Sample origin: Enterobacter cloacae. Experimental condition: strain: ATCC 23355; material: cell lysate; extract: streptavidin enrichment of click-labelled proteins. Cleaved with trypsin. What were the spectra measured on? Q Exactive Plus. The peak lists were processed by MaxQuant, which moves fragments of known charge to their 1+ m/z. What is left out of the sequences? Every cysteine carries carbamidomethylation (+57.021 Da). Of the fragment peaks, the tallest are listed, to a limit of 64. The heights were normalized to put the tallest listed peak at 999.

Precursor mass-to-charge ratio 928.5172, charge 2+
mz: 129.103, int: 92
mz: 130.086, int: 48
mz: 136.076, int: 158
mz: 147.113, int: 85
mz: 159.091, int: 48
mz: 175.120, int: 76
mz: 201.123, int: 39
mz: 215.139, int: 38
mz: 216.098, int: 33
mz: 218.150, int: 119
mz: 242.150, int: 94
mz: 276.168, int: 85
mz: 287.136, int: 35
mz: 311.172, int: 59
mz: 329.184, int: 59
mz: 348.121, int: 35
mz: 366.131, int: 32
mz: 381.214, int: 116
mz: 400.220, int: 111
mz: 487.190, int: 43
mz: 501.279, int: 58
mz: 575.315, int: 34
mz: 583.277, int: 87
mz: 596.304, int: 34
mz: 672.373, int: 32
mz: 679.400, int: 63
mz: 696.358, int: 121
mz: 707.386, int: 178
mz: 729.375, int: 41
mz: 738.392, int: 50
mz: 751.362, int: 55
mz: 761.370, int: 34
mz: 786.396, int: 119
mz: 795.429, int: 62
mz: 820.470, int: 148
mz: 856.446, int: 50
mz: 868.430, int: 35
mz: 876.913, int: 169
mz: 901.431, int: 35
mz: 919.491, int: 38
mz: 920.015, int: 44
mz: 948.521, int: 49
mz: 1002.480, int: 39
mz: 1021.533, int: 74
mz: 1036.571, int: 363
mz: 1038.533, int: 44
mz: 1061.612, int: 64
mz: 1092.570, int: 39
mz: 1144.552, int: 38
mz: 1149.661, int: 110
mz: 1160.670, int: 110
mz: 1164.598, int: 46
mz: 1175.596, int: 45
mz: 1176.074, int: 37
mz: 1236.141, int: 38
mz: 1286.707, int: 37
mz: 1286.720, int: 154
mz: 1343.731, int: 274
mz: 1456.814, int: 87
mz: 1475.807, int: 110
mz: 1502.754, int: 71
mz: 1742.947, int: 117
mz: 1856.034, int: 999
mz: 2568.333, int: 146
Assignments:
147.113: y1
218.150: y2
381.214: y3
583.277: y5
696.358: y6
795.429: y7
1036.571: y10
1149.661: y11
1286.707: y12
1343.731: y13
672.373: y13^2
1456.814: y14
1742.947: y17
201.123: b2
329.184: b3
400.220: b4
707.386: b7
820.470: b8
948.521: b10
1061.612: b11
1160.670: b12
1475.807: b15
129.103: y1-18
130.086: y1-17
311.172: b3-18
920.015: precursor-17^2
1856.034: precursor
216.098: int. SQ
242.150: int. ALG
287.136: int. SQA
348.121: int. SDY-18
366.131: int. SDY
136.076: Imm-Y
Candidates:
- ISQALGHIGALVLSDYAK: high, 99%
Modified residues: none; Chemical formula: C84H138N22O25; Calculated monoisotopic mass: 1855.0203 Da; Intensity explained: 69%; Backbone bonds with an ion: 15 of 17; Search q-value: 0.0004; Order taken from the database: G9-A10, S14-D15